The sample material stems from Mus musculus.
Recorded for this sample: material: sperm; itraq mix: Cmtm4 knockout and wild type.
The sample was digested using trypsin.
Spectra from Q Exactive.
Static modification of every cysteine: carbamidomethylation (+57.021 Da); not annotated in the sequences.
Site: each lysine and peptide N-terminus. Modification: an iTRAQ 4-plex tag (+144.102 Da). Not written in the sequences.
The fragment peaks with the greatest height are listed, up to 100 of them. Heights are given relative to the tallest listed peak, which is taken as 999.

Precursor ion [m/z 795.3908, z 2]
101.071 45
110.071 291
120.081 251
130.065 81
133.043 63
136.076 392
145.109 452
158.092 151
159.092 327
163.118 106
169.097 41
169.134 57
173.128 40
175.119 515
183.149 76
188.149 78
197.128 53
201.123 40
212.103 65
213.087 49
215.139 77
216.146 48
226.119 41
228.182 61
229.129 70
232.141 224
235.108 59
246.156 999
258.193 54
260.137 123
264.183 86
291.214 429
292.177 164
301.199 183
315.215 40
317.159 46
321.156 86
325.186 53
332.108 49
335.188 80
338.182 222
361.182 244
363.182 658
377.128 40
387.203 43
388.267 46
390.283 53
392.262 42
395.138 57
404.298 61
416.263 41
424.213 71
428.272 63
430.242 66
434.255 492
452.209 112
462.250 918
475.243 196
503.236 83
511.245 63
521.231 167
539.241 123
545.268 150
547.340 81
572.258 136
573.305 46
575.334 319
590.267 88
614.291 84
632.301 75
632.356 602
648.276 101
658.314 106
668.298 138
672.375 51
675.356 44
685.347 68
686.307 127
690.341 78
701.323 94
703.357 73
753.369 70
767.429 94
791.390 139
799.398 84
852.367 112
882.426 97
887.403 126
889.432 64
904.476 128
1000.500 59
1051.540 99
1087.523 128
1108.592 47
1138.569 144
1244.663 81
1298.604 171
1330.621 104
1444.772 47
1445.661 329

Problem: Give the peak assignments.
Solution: 120.081 is F immonium, 133.043 is C(cam) immonium, 145.109 is cleaved tag, 158.092 is y1-NH3, 175.119 is y1, 229.129 is y2-NH3, 246.156 is y2, 264.183 is a1, 292.177 is b1, 332.108 is internal-TDD, 361.182 is y3, 377.128 is internal-CSF-H2O, 395.138 is internal-CSF, 424.213 is a2, 452.209 is b2, 511.245 is a3, 521.231 is b3-H2O, 539.241 is b3, 658.314 is a4, 668.298 is b4-H2O, 686.307 is b4, 690.341 is y6, 791.390 is y7, 799.398 is b5, 882.426 is b6-H2O, 904.476 is y8, 1051.540 is y9, 1138.569 is y10, 1298.604 is y11

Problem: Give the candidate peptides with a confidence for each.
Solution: FCSFLTLTDDAR
ID confidence: firm

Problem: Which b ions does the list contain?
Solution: b1, b2, b3, b4 and b5.